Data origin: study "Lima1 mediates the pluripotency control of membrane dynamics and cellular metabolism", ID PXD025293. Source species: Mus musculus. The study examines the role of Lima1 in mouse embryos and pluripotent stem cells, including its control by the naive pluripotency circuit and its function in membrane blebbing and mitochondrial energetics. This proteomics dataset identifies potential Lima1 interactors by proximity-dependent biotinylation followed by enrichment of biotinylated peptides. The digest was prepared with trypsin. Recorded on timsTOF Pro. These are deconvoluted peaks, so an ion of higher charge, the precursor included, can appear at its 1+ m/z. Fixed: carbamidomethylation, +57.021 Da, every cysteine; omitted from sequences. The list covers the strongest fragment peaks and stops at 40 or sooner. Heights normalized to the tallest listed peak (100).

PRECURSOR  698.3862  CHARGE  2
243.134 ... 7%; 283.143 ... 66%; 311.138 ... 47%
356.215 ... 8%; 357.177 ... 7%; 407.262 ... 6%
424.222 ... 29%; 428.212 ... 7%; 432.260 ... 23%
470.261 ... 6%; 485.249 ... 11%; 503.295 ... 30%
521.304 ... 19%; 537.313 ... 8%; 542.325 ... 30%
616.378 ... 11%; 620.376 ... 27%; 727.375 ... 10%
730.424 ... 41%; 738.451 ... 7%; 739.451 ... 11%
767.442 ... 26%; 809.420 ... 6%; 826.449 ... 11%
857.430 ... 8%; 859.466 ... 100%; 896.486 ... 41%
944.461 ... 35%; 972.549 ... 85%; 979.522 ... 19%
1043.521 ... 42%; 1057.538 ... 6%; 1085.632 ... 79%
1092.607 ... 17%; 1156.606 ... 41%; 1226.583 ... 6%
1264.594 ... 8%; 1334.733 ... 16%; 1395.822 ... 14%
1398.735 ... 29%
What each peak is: 859.466 y7, 972.549 y8, 1085.632 y9, 283.143 a2, 311.138 b2, 730.424 y6, 503.295 y4, 424.222 b3, 432.260 y3, 485.249 internal NLAW, 616.378 y5, 356.215 internal LLE, 357.177 internal LEN, 428.212 internal ENLA, 243.134 internal LE, 470.261 internal LLEN
Candidates, best first:
* FYLLENLAWVK: 0.95
Modifications: none | Molecular formula: C70H102N14O16 | Intensity explained: 56% | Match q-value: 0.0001 | Peptide ends: one end was not made by the enzyme | Stretches of unproven order: F1-Y2, W9-K11